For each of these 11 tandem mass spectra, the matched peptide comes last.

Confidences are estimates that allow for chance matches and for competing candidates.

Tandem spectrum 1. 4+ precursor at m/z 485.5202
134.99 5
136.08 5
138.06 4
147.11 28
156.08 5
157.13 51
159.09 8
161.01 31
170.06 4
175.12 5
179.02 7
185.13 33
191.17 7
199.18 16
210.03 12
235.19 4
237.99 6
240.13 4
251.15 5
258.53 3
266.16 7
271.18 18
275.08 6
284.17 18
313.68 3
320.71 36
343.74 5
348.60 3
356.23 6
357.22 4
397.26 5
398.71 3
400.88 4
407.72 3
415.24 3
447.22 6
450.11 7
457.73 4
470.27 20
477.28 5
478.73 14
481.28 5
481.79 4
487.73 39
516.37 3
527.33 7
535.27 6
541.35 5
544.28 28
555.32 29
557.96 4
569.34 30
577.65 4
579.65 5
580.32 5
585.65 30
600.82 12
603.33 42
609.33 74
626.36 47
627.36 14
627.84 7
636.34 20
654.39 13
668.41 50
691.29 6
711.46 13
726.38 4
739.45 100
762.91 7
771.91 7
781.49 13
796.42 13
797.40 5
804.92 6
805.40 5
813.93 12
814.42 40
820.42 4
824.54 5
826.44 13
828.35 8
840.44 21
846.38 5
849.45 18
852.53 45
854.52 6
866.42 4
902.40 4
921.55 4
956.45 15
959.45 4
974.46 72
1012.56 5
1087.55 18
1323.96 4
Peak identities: y1 +K at 147.11, y2 +H at 284.17, y3 +L at 397.26, y5 +EK at 654.39, y6 +C(+57.02) at 814.42, y6^2 at 407.72, y7 +C(+57.02) at 974.46, y7^2 at 487.73, y8 +I at 1087.55, y8^2 at 544.28, y9^2 +L at 600.82, y9^3 at 400.88, y10^2 +A at 636.34, y14^3 at 585.65, y15^3 +A at 609.33, b2 +LA at 185.13, b4 +ER at 470.27, b5 +V at 569.34, b6 +V at 668.41, b7 +A at 739.45, b8 +L at 852.53, b13^2 at 771.91, y2-H2O at 266.16, y6-H2O at 796.42, y6-NH3 at 797.40, y6-H2O^2 at 398.71, y7-H2O at 956.45, y7-H2O^2 at 478.73, y8-H2O^2 at 535.27, b13-H2O^2 at 762.91, a2 at 157.13, a5 at 541.35, a7 at 711.46, a8 at 824.54, int. LH at 251.15, int. C(+57.02)C(+57.02)E at 450.11
Sequence: LAERVVALIC(+57.02)C(+57.02)EKLHK - firm
PTMs: carbamidomethylation on C10 and carbamidomethylation on C11 | Theoretical neutral mass: 1938.0543 Da | Precursor error: -1.3 ppm | Intensity explained: 61% | Backbone bonds with an ion: 13 of 15

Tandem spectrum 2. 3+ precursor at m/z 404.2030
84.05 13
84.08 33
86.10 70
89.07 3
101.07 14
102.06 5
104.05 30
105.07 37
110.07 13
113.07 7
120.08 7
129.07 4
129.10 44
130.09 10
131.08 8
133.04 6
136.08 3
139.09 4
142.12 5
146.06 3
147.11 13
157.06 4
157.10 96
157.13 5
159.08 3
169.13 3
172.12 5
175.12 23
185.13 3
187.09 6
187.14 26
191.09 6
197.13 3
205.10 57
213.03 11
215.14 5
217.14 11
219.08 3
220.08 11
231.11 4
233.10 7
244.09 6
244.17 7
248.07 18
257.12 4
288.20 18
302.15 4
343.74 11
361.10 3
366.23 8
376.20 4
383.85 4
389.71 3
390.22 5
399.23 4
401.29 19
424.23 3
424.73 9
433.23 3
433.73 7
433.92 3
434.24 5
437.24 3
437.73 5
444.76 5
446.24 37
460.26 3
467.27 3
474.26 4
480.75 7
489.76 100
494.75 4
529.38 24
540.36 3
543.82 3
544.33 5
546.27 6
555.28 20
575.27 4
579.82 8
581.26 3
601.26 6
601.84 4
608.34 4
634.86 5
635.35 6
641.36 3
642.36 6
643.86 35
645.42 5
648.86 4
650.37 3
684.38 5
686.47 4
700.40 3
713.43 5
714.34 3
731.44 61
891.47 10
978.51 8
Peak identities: y1 +R at 175.12, y2 +L at 288.20, y3 +I at 401.29, y4 +K at 529.38, y6 +SD at 731.44, y6^2 at 366.23, y7 +C(+57.02) at 891.47, y7^2 at 446.24, y8 +S at 978.51, y8^2 at 489.76, y9^2 +M at 555.28, b2 +TM at 233.10, y6-H2O at 713.43, y7-H2O^2 at 437.24, y7-NH3^2 at 437.73, y8-H2O^2 at 480.75, y9-H2O^2 at 546.27, a2 at 205.10, int. MS-CO at 191.09, int. MS at 219.08, int. SC(+57.02)-CO at 220.08, int. SC(+57.02) at 248.07, immonium K-NH3 at 84.08, immonium L/I at 86.10, immonium M at 104.05, immonium C(cam) at 133.04
Sequence: TMSC(+57.02)SDKILR - firm
PTMs: carbamidomethylation on C4 | Theoretical neutral mass: 1209.5846 Da | Precursor error: +2.1 ppm | Intensity explained: 50% | Backbone bonds with an ion: 8 of 9

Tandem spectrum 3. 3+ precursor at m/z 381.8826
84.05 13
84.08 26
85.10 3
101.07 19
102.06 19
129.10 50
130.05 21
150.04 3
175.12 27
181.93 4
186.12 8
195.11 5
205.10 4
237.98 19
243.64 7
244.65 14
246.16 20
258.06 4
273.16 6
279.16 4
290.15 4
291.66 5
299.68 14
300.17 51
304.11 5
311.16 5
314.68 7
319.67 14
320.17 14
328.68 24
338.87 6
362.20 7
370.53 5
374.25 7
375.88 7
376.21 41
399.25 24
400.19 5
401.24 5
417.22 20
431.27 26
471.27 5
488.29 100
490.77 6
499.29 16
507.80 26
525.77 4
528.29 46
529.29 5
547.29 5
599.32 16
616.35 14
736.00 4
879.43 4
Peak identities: y1 +R at 175.12, y2 +A at 246.16, y3 +K at 374.25, y4 +G at 431.27, y5 +G at 488.29, y5^2 at 244.65, y6 +Q at 616.35, y8^2 +GK at 401.24, y10^2 +GR at 507.80, y10^3 at 338.87, b1 +(+42.01)-S at 130.05, b4 +GRG at 400.19, b5 +K at 528.29, b6^2 +Q at 328.68, y5-NH3 at 471.27, y6-NH3 at 599.32, y6-NH3^2 at 300.17, y10-NH3^2 at 499.29, b6-H2O^2 at 319.67, b6-NH3^2 at 320.17, a1 at 102.06, p-H2O^3 at 375.88, p-NH3^3 at 376.21, int. GK at 186.12, int. GRGK at 399.25, immonium Q-NH3 at 84.05, immonium K-NH3 at 84.08, immonium Q at 101.07, b5 iso1 at 529.29
Sequence: (+42.01)-SGRGKQGGKAR - firm
PTMs: acetylation on the N-terminus | Theoretical neutral mass: 1142.6269 Da | Precursor error: -0.8 ppm | Intensity explained: 75% | Backbone bonds with an ion: 9 of 10

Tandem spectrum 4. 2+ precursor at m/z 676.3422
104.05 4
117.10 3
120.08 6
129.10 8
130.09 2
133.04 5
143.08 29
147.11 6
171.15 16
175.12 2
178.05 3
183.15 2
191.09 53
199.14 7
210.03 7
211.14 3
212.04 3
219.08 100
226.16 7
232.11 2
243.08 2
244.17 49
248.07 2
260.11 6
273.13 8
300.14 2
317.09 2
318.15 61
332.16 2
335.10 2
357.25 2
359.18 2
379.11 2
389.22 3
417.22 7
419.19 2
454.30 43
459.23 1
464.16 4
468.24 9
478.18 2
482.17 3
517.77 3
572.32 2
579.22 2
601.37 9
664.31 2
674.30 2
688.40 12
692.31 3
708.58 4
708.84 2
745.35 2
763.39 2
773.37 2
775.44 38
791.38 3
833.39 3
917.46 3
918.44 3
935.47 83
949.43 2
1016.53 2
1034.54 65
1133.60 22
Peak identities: y1 +K at 147.11, y2 +P at 244.17, y3 +L at 357.25, y4 +P at 454.30, y5 +F at 601.37, y6 +S at 688.40, y7 +S at 775.44, y8 +C(+57.02) at 935.47, y8^2 at 468.24, y9 +V at 1034.54, y9^2 at 517.77, y10 +V at 1133.60, b2 +SM at 219.08, b3 +V at 318.15, b4 +V at 417.22, y1-H2O at 129.10, y1-NH3 at 130.09, y2-H2O at 226.16, y8-H2O at 917.46, y8-NH3 at 918.44, y8-H2O^2 at 459.23, y9-H2O at 1016.53, b3-H2O at 300.14, a2 at 191.09, a4 at 389.22, int. VV-CO at 171.15, int. PL-CO at 183.15, int. VV at 199.14, int. PL at 211.14, int. VC(+57.02)-CO at 232.11, int. C(+57.02)S at 248.07, int. VC(+57.02) at 260.11, int. C(+57.02)SS-H2O at 317.09, int. SFP at 332.16, int. C(+57.02)SS at 335.10, int. VVC(+57.02) at 359.18, int. SSFP at 419.19, int. C(+57.02)SSF at 482.17, immonium M at 104.05, immonium F at 120.08, immonium C(cam) at 133.04
Sequence: SMVVC(+57.02)SSFPLPK - firm
PTMs: carbamidomethylation on C5 | Theoretical neutral mass: 1350.6676 Da | Precursor error: +1.7 ppm | Intensity explained: 87% | Backbone bonds with an ion: 10 of 11

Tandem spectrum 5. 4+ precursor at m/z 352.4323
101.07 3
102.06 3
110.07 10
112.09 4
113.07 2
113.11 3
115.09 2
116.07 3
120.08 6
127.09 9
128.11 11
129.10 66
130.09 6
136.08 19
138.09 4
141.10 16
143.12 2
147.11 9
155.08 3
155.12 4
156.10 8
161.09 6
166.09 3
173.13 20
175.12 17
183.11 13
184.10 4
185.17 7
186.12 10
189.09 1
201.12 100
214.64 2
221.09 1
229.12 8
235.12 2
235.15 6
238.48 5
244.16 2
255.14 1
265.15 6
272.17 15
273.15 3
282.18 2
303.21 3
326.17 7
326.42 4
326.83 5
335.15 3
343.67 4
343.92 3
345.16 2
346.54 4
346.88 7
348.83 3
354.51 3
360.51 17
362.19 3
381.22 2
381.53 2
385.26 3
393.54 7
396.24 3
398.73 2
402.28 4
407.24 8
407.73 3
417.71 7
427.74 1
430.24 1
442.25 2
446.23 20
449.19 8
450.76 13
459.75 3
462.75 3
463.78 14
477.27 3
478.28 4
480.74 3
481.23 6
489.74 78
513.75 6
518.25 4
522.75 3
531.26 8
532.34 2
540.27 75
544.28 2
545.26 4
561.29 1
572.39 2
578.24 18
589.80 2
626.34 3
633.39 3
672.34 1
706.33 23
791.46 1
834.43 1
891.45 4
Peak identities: y1 +R at 175.12, y2 +C(+57.02) at 335.15, y3 +N at 449.19, y4 +E at 578.24, y5 +K at 706.33, y6 +K at 834.43, y6^2 at 417.71, y7 +G at 891.45, y7^2 at 446.23, y8^2 +S at 489.74, y8^3 at 326.83, y9^2 +T at 540.27, y9^3 at 360.51, y10^2 +V at 589.80, y10^3 at 393.54, b2 +DL at 229.12, y5-NH3^2 at 345.16, y8-H2O^2 at 480.74, y8-NH3^2 at 481.23, y9-H2O^2 at 531.26, a2 at 201.12, int. TS-CO at 161.09, int. GK at 186.12, int. TS at 189.09, int. SGK-H2O at 255.14, int. SGK at 273.15, immonium E at 102.06, immonium R-NH3 at 112.09
Sequence: DLVTSGKKENC(+57.02)R - firm
PTMs: carbamidomethylation on C11 | Theoretical neutral mass: 1405.6984 Da | Precursor error: +1.2 ppm | Intensity explained: 51% | Backbone bonds with an ion: 10 of 11

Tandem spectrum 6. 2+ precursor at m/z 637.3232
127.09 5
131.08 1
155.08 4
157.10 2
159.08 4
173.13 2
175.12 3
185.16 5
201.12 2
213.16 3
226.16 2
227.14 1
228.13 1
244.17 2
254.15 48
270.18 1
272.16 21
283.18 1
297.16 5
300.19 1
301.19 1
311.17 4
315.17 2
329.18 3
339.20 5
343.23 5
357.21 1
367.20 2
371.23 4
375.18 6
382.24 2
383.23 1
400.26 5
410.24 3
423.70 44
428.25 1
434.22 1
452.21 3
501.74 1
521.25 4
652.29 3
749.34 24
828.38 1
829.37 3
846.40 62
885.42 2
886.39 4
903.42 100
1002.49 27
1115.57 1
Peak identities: y1 +R at 175.12, y3 +C(+57.02)V at 434.22, y4 +S at 521.25, y5 +M at 652.29, y6 +P at 749.34, y6^2 at 375.18, y7 +P at 846.40, y7^2 at 423.70, y8 +G at 903.42, y8^2 at 452.21, y9 +V at 1002.49, y9^2 at 501.74, y10 +I at 1115.57, b2 +AS at 159.08, b3 +I at 272.16, b4 +V at 371.23, b5 +G at 428.25, y7-H2O at 828.38, y7-NH3 at 829.37, y8-NH3 at 886.39, b3-H2O at 254.15, b5-H2O at 410.24, a2 at 131.08, a3 at 244.17, a4 at 343.23, a5 at 400.26, int. GP-CO at 127.09, int. GP at 155.08, int. VG at 157.10, int. SI-CO at 173.13, int. IV-CO at 185.16, int. SI at 201.12, int. IV at 213.16, int. IVG at 270.18, int. SIV at 300.19, int. SIVG at 357.21
Sequence: ASIVGPPMSC(+57.02)VR - firm
PTMs: carbamidomethylation on C10 | Theoretical neutral mass: 1272.6319 Da | Precursor error: -0.0 ppm | Intensity explained: 93% | Backbone bonds with an ion: 9 of 11

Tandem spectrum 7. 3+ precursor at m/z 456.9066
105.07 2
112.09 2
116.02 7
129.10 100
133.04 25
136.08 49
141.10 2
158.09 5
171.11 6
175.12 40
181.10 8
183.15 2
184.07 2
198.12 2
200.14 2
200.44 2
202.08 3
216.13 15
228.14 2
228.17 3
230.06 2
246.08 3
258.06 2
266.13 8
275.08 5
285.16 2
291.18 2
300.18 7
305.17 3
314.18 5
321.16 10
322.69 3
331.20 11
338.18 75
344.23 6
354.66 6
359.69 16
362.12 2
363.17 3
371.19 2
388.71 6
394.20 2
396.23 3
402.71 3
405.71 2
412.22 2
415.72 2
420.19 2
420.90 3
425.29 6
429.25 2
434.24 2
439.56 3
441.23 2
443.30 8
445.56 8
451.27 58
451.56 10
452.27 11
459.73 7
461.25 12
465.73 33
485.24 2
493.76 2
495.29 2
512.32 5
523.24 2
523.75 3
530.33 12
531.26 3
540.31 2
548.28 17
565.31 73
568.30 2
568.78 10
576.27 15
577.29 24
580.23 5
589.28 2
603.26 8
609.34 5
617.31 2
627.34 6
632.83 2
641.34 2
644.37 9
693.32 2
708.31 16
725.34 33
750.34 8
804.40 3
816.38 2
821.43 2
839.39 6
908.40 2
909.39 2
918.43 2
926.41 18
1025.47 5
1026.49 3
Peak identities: y1 +R at 175.12, y2 +Y at 338.18, y3 +L at 451.27, y4 +N at 565.31, y5 +C(+57.02) at 725.34, y5^2 at 363.17, y6 +N at 839.39, y6^2 at 420.19, y7 +S at 926.41, y8 +V at 1025.47, y9^2 +K at 577.29, y10^2 +K at 641.34, b2 +SK at 216.13, b3 +K at 344.23, b4 +V at 443.30, b5 +S at 530.33, b6 +N at 644.37, b6^2 at 322.69, b7 +C(+57.02) at 804.40, b7^2 at 402.71, b8 +N at 918.43, b8^2 at 459.73, y1-NH3 at 158.09, y2-NH3 at 321.16, y3-NH3 at 434.24, y4-NH3 at 548.28, y5-NH3 at 708.31, y5-NH3^2 at 354.66, y7-H2O at 908.40, y7-NH3 at 909.39, y9-H2O^2 at 568.30, y9-NH3^2 at 568.78, y10-NH3^2 at 632.83, b2-H2O at 198.12, b4-H2O at 425.29, b5-H2O at 512.32, b6-NH3 at 627.34, b6-NH3^2 at 314.18, int. SN-H2O at 184.07, int. NL-CO at 200.14, int. SN at 202.08, int. NL at 228.14, int. KV at 228.17, int. NC(+57.02) at 275.08, int. SNC(+57.02) at 362.12, int. KVSN at 429.25, immonium R-NH3 at 112.09, immonium C(cam) at 133.04, immonium Y at 136.08, y3 iso1 at 452.27, y8 iso1 at 1026.49
Sequence: SKKVSNC(+57.02)NLYR - firm
PTMs: carbamidomethylation on C7 | Theoretical neutral mass: 1367.6980 Da | Precursor error: +0.0 ppm | Intensity explained: 65% | Backbone bonds with an ion: 10 of 10

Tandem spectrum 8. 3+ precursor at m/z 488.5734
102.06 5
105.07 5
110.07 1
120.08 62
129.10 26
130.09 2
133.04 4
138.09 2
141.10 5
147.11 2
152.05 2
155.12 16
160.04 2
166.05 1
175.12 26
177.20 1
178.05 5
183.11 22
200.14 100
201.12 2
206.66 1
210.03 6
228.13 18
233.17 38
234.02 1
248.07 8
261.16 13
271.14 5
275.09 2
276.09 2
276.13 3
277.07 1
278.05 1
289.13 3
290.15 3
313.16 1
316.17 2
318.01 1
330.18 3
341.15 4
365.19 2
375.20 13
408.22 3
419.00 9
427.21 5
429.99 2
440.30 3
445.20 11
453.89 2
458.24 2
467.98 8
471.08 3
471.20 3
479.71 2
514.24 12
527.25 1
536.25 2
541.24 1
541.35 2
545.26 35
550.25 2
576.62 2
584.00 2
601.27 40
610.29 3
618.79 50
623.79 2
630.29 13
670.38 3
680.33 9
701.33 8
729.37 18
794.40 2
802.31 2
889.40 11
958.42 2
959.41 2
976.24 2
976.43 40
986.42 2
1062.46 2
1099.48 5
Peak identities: y1 +R at 175.12, y2 +D at 290.15, y3 +H at 427.21, y4 +S at 514.24, y5 +S at 601.27, y6 +K at 729.37, y6^2 at 365.19, y7 +C(+57.02) at 889.40, y7^2 at 445.20, y8 +S at 976.43, y9^2 +I at 545.26, y10^2 +F at 618.79, b2 +NL at 228.13, b3 +F at 375.20, y8-H2O at 958.42, y8-NH3 at 959.41, y8-H2O^2 at 479.71, y9-H2O^2 at 536.25, a2 at 200.14, int. IS-H2O at 183.11, int. IS at 201.12, int. LF-CO at 233.17, int. SC(+57.02) at 248.07, int. LF at 261.16, int. C(+57.02)K at 289.13, immonium H at 110.07, immonium F at 120.08, immonium C(cam) at 133.04
Sequence: NLFISC(+57.02)KSSHDR - firm
PTMs: carbamidomethylation on C6 | Theoretical neutral mass: 1462.6987 Da | Precursor error: -0.2 ppm | Intensity explained: 73% | Backbone bonds with an ion: 10 of 11

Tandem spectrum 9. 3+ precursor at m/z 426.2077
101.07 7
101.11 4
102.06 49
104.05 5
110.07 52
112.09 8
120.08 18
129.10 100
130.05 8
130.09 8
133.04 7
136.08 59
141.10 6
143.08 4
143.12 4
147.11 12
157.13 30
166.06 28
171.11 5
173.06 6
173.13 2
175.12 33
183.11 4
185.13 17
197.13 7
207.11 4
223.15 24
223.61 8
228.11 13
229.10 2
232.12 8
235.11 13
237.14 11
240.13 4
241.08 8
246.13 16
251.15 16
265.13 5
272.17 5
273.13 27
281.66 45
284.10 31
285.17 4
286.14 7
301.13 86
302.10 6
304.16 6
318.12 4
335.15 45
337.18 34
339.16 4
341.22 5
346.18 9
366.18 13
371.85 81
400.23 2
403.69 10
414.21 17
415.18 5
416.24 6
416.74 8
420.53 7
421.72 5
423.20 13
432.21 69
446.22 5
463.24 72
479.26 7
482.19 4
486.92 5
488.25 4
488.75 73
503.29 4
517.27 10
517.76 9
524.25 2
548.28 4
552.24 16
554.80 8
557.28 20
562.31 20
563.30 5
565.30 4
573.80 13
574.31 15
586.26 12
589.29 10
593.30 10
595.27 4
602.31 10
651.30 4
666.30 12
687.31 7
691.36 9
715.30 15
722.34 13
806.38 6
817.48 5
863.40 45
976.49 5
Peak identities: y1 +R at 175.12, y2 +C(+57.02) at 335.15, y3 +K at 463.24, y3^2 at 232.12, y4 +V at 562.31, y4^2 at 281.66, y5 +E at 691.36, y5^2 at 346.18, y6 +D at 806.38, y6^2 at 403.69, y7 +G at 863.40, y7^2 at 432.21, y8 +I at 976.49, y8^2 at 488.75, y9^2 +H at 557.28, y9^3 at 371.85, b2 +YH at 301.13, b3 +I at 414.21, b5 +GD at 586.26, b6 +E at 715.30, y2-NH3 at 318.12, y3-NH3 at 446.22, y3-NH3^2 at 223.61, y5-H2O^2 at 337.18, y7-H2O^2 at 423.20, y9-H2O^2 at 548.28, a2 at 273.13, a6 at 687.31, p-NH3^3 at 420.53, int. IG-CO at 143.12, int. IG at 171.11, int. GD at 173.06, int. HI-CO at 223.15, int. HI at 251.15, int. IGD at 286.14, int. GDE at 302.10, int. IGDE at 415.18, immonium K at 101.11, immonium E at 102.06, immonium H at 110.07, immonium R-NH3 at 112.09, immonium C(cam) at 133.04, immonium Y at 136.08
Sequence: YHIGDEVKC(+57.02)R - firm
PTMs: carbamidomethylation on C9 | Theoretical neutral mass: 1275.6030 Da | Precursor error: -1.4 ppm | Intensity explained: 63% | Backbone bonds with an ion: 9 of 9

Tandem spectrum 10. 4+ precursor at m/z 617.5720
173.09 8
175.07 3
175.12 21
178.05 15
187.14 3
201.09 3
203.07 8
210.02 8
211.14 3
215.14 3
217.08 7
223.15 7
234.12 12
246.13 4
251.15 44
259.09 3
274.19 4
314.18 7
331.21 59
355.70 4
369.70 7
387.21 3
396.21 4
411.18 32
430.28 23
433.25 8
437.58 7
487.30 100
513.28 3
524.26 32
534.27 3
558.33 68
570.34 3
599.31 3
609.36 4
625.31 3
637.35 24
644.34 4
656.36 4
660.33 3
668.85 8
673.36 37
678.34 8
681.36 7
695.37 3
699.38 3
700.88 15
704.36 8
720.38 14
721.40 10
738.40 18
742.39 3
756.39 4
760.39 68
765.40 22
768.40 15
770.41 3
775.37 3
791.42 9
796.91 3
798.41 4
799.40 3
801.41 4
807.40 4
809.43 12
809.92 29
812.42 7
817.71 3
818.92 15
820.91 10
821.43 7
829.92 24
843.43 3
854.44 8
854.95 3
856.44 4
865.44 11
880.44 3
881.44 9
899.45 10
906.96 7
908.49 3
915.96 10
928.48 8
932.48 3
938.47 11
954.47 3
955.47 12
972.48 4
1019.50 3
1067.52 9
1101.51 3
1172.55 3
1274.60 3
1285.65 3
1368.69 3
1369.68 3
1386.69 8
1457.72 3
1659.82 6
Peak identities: y1 +R at 175.12, y2 +V at 274.19, y3 +G at 331.21, y4 +V at 430.28, y5 +G at 487.30, y6 +A at 558.33, y7 +D at 673.36, y8 +S at 760.39, y10 +TA at 932.48, y13^2 +RAQ at 644.34, y14^2 +L at 700.88, y15^2 +E at 765.40, y16^2 +E at 829.92, y17^2 +A at 865.44, y18^2 +T at 915.96, b2 +LH at 251.15, b3 +C(+57.02) at 411.18, b4 +L at 524.26, b5 +L at 637.35, b6 +T at 738.40, b6^2 at 369.70, b7 +A at 809.43, b8 +E at 938.47, b9 +E at 1067.52, b9^2 at 534.27, b11^2 +LR at 668.85, b12^2 +A at 704.36, b13^2 +Q at 768.40, b14^2 +T at 818.92, b15^2 +A at 854.44, b17^2 +SD at 955.47, b19^2 +AG at 1019.50, y3-NH3 at 314.18, y8-H2O at 742.39, y15-H2O^2 at 756.39, y16-H2O^2 at 820.91, y17-H2O^2 at 856.44, y18-H2O^2 at 906.96, b6-H2O at 720.38, b7-H2O at 791.42, b7-H2O^2 at 396.21, b11-NH3^2 at 660.33, b12-H2O^2 at 695.37, b14-H2O^2 at 809.92, a2 at 223.15, a5 at 609.36, int. TA at 173.09, int. SD-CO at 175.07, int. LT-CO at 187.14, int. AE at 201.09, int. SD at 203.07, int. LT at 215.14, int. EE at 259.09, int. C(+57.02)LL at 387.21, b6-H2O iso1 at 721.40, y16-H2O^2 iso1 at 821.43, b15^2 iso1 at 854.95
Sequence: LHC(+57.02)LLTAEELRAQTASDAGVGVR - firm
PTMs: carbamidomethylation on C3 | Theoretical neutral mass: 2466.2649 Da | Precursor error: -2.4 ppm | Intensity explained: 81% | Backbone bonds with an ion: 21 of 22

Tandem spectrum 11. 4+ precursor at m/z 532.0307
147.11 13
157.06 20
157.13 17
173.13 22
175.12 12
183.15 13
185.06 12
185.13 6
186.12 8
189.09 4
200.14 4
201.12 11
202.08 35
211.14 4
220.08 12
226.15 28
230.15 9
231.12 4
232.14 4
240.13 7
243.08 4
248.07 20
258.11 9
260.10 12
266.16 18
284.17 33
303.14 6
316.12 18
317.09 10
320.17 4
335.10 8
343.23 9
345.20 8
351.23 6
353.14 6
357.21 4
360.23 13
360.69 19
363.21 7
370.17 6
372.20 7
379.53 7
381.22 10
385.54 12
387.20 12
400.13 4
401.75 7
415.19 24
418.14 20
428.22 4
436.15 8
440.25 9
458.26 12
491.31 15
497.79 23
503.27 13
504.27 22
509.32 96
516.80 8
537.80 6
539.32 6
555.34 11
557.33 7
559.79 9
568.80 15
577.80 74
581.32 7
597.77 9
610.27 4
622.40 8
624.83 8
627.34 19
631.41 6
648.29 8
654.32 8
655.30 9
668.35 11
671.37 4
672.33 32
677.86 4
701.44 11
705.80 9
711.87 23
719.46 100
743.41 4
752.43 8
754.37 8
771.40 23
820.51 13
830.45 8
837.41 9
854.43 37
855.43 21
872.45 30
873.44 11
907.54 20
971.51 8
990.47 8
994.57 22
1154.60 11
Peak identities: y1 +K at 147.11, y2 +H at 284.17, y4 +PK at 509.32, y5 +L at 622.40, y6 +P at 719.46, y6^2 at 360.23, y7 +T at 820.51, y8 +S at 907.54, y9 +S at 994.57, y9^2 at 497.79, y10 +C(+57.02) at 1154.60, y10^2 at 577.80, y10^3 at 385.54, y11^2 +V at 627.34, y12^2 +T at 677.86, b2 +SN at 202.08, b3 +N at 316.12, b4 +V at 415.19, b6 +KE at 672.33, b7 +V at 771.40, b8 +T at 872.45, b9 +V at 971.51, y2-H2O at 266.16, y4-H2O at 491.31, y7-H2O^2 at 401.75, y10-H2O^2 at 568.80, b2-NH3 at 185.06, b6-H2O at 654.32, b6-NH3 at 655.30, b7-NH3 at 754.37, b8-H2O at 854.43, b8-NH3 at 855.43, b8-NH3^2 at 428.22, a4 at 387.20, a7 at 743.41, int. VT-CO at 173.13, int. PL-CO at 183.15, int. ST at 189.09, int. VT at 201.12, int. PL at 211.14, int. C(+57.02)S-CO at 220.08, int. PK at 226.15, int. C(+57.02)S at 248.07, int. VC(+57.02) at 260.10, int. C(+57.02)SS-H2O at 317.09, int. C(+57.02)SS at 335.10, int. VKE at 357.21, int. PKH at 363.21, int. C(+57.02)SST at 436.15, int. KEVT at 458.26, b8 iso1 at 873.44
Sequence: SNNVKEVTVC(+57.02)SSTPLPKHK - firm
PTMs: carbamidomethylation on C10 | Theoretical neutral mass: 2124.0997 Da | Precursor error: -2.8 ppm | Intensity explained: 69% | Backbone bonds with an ion: 15 of 18

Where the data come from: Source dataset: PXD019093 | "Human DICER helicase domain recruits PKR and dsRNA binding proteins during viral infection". The sample was prepared from Homo sapiens. Mass spectrometer used: Q Exactive.